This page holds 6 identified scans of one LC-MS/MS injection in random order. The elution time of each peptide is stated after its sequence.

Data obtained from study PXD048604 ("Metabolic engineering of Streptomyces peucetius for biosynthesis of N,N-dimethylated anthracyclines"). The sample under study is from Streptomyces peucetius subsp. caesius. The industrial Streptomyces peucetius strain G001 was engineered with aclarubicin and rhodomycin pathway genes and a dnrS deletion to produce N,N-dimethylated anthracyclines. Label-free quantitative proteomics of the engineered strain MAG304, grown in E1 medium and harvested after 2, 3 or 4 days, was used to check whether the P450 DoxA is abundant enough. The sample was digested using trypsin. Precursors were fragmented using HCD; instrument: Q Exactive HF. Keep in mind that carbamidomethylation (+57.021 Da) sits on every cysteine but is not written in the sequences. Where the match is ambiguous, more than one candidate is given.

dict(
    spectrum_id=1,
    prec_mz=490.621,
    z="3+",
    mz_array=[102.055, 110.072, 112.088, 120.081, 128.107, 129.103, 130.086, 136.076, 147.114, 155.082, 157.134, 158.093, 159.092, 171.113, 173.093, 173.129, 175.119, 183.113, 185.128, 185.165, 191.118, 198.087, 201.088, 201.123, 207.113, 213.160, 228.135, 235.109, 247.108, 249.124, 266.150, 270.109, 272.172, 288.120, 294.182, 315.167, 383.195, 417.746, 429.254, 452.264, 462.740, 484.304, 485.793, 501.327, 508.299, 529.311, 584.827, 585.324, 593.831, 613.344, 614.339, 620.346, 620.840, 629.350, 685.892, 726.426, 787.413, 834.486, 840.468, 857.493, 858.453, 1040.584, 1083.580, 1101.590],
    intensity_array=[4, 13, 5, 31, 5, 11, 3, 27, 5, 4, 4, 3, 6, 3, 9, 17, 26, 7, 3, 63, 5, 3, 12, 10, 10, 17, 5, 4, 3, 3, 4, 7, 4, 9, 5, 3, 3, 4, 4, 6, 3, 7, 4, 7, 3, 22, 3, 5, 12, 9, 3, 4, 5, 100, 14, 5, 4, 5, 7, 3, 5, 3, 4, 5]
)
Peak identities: {"y1+ +R": 175.119, "y4+ +GLR": 501.327, "y7+ +NIE": 857.493, "y7++": 429.254, "y8++ +L": 485.793, "y9++ +S": 529.311, "y10++ +E": 593.831, "y11++ +A": 629.350, "y12++ +I": 685.892, "b2+ +VI": 213.160, "y1-NH3+": 158.093, "y4-NH3+": 484.304, "y6-NH3+": 726.426, "y9-NH3+": 1040.584, "y10-H2O++": 584.827, "y10-NH3++": 585.324, "y11-H2O++": 620.346, "y11-NH3++": 620.840, "a2+": 185.165, "internal-IA-CO": 157.134, "internal-GL": 171.113, "internal-AE-CO": 173.093, "internal-SL-CO": 173.129, "internal-SL-H2O": 183.113, "internal-IA": 185.128, "internal-AE": 201.088, "internal-SL": 201.123, "internal-LN": 228.135, "internal-AES-H2O": 270.109, "internal-AES": 288.120, "internal-SLN": 315.167, "E immonium": 102.055, "R-NH3 immonium": 112.088}
Peptide: VIAESLNIEGLRR (99%)
Recorded at 42.5 min

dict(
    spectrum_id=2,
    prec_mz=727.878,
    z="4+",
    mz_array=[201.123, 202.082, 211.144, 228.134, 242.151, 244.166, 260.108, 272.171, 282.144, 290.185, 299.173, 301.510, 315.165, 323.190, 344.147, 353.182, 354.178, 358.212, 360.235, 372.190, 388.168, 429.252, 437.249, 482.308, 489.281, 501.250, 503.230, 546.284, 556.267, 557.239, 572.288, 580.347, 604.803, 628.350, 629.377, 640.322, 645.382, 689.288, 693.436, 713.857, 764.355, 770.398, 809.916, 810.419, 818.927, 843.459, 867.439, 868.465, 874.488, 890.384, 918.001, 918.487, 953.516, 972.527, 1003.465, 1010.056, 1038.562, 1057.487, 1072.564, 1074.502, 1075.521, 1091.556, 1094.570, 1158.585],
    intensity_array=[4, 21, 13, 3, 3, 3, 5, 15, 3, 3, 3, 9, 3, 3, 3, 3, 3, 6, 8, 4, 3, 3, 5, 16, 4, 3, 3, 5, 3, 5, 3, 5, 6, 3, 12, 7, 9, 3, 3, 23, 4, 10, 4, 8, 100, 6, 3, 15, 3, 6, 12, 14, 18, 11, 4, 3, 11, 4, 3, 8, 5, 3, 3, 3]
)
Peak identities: {"y3+ +KGR": 360.235, "y4+ +E": 489.281, "y5+ +R": 645.382, "y5++": 323.190, "y7++ +ID": 437.249, "y10++ +GYD": 604.803, "y11++ +A": 640.322, "y12++ +F": 713.857, "y13++ +L": 770.398, "y14++ +P": 818.927, "y14+++": 546.284, "y15++ +V": 868.465, "y16++ +V": 918.001, "y17++ +A": 953.516, "y18++ +L": 1010.056, "y19++ +G": 1038.562, "b2+ +SN": 202.082, "b3+ +L": 315.165, "b4+ +G": 372.190, "b5+ +M": 503.230, "b9+": 890.384, "b10+ +L": 1003.465, "b11+ +A": 1074.502, "y5-NH3+": 628.350, "y14-H2O++": 809.916, "y14-NH3++": 810.419, "b4-H2O+": 354.178, "b6-NH3+": 557.239, "b11-NH3+": 1057.487, "internal-PL": 211.144, "internal-NL": 228.134, "internal-GLA": 242.151, "internal-MQ": 260.108, "internal-QGL": 299.173, "internal-DID": 344.147, "internal-PLF": 358.212, "internal-AMQG": 388.168, "internal-PLFA": 429.252}
Peptide: SNLGMAMQGLAVVPLFAGYDIDREKGR (99%)
Recorded at 65.5 min

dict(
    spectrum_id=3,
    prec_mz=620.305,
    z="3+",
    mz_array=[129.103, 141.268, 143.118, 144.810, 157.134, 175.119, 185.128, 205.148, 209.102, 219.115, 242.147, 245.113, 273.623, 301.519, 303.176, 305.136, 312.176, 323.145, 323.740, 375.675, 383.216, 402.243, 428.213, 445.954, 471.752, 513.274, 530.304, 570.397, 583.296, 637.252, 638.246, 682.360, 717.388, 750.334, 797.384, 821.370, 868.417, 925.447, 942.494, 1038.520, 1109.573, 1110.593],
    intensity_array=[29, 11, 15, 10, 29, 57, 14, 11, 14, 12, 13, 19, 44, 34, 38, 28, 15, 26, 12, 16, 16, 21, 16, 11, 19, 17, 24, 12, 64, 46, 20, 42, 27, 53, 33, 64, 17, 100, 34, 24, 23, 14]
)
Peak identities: {"y1+ +R": 175.119, "y2+ +H": 312.176, "y3+ +A": 383.216, "y5+ +AE": 583.296, "y6+ +V": 682.360, "y7+ +D": 797.384, "y8+ +A": 868.417, "y9+ +G": 925.447, "y10+ +I": 1038.520, "y11+ +A": 1109.573, "b2+ +HA": 209.102, "b3+ +N": 323.145, "b6+ +PCG": 637.252, "b7+ +I": 750.334, "b7++": 375.675, "b8+ +A": 821.370, "b3-H2O+": 305.136, "internal-IA-CO": 157.134, "internal-IA": 185.128}
Peptide: HANPCGIAIGADVAEAHR (99%)
Recorded at 33.1 min

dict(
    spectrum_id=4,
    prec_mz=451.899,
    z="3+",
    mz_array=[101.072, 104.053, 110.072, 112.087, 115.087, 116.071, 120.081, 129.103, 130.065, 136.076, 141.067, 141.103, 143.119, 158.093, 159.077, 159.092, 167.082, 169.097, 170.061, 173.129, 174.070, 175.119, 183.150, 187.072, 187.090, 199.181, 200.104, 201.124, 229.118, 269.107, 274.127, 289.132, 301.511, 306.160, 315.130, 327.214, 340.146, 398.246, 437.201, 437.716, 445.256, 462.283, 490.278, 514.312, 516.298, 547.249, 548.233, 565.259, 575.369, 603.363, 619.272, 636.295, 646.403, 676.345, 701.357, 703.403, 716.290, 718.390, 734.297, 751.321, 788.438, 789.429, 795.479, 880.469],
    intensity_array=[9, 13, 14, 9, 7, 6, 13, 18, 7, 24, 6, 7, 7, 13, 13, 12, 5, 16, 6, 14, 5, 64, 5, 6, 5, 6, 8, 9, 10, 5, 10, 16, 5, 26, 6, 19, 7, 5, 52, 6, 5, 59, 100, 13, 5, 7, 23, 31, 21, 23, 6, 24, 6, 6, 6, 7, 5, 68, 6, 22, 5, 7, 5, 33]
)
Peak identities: {"y1+ +R": 175.119, "y2+ +M": 306.160, "y3+ +M": 437.201, "y4+ +Q": 565.259, "y5+ +A": 636.295, "y6+ +D": 751.321, "b3+ +RLG": 327.214, "b4+ +Y": 490.278, "b5+ +L": 603.363, "b6+ +D": 718.390, "b7+ +A": 789.429, "y1-NH3+": 158.093, "y2-NH3+": 289.132, "y4-H2O+": 547.249, "y4-NH3+": 548.233, "y5-NH3+": 619.272, "y6-NH3+": 734.297, "b6-NH3+": 701.357, "a4+": 462.283, "a5+": 575.369, "internal-DA-CO": 159.077, "internal-DA": 187.072, "internal-AQ": 200.104, "internal-LD-CO": 201.124, "internal-LD": 229.118, "internal-DAQ": 315.130, "Q immonium": 101.072, "M immonium": 104.053, "R-NH3 immonium": 112.087, "Y immonium": 136.076}
Peptide: RLGYLDAQMMR (99%)
Recorded at 40.4 min

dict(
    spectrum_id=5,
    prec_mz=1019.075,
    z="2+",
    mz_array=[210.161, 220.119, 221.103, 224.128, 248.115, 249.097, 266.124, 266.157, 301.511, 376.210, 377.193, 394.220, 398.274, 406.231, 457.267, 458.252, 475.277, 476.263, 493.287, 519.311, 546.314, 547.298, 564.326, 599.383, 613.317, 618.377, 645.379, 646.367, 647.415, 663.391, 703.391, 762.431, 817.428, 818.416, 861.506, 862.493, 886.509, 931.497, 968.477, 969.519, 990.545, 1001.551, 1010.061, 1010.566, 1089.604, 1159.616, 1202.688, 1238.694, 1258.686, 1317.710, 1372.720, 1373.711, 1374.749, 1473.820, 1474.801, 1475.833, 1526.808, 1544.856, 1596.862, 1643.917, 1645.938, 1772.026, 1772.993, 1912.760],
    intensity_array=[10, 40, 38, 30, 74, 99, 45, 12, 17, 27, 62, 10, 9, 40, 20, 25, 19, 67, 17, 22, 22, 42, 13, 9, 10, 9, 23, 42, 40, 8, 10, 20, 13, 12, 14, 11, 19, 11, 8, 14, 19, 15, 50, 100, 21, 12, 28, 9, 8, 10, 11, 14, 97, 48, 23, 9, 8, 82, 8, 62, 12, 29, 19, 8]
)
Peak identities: {"y4+": 406.231, "y5+ +I": 519.311, "y6+ +K": 647.415, "y7+ +D": 762.431, "y8+ +V": 861.506, "y9+ +E": 990.545, "y10+ +V": 1089.604, "y11+ +I": 1202.688, "y12+ +D": 1317.710, "y13+ +G": 1374.749, "y14+ +V": 1473.820, "y15+ +A": 1544.856, "y16+ +V": 1643.917, "y17+ +K": 1772.026, "y17++": 886.509, "b2+ +QH": 266.124, "b3+ +K": 394.220, "b4+ +V": 493.287, "b5+ +A": 564.326, "b6+ +V": 663.391, "b2-H2O+": 248.115, "b2-NH3+": 249.097, "b3-H2O+": 376.210, "b3-NH3+": 377.193, "b4-H2O+": 475.277, "b4-NH3+": 476.263, "b5-H2O+": 546.314, "b5-NH3+": 547.298, "b6-H2O+": 645.379, "b6-NH3+": 646.367, "b7-NH3+": 703.391, "b8-H2O+": 817.428, "b8-NH3+": 818.416, "b9-NH3+": 931.497, "b11-NH3+": 1159.616, "b12-NH3+": 1258.686, "b13-H2O+": 1372.720, "b13-NH3+": 1373.711, "precursor-H2O++": 1010.061, "precursor-NH3++": 1010.566, "internal-KVAV": 398.274}
Peptide: QHKVAVGDIVEVDKISTAK (99%)
Recorded at 35.9 min

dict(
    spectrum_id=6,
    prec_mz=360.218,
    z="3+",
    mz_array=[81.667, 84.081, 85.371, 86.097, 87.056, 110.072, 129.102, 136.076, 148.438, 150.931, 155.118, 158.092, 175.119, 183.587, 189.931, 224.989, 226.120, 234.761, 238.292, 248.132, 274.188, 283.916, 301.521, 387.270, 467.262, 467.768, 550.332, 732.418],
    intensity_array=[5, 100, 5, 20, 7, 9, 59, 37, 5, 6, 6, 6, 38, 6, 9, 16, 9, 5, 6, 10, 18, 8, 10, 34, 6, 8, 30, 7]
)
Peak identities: {"y1+ +R": 175.119, "y2+ +V": 274.188, "y3+ +I": 387.270, "y4+ +Y": 550.332, "y1-NH3+": 158.092, "y8-NH3++": 467.262, "K-NH3 immonium": 84.081, "L/I immonium": 86.097, "N immonium": 87.056, "Y immonium": 136.076}
Peptide: KASNKYIVR (99%)
Recorded at 18.5 min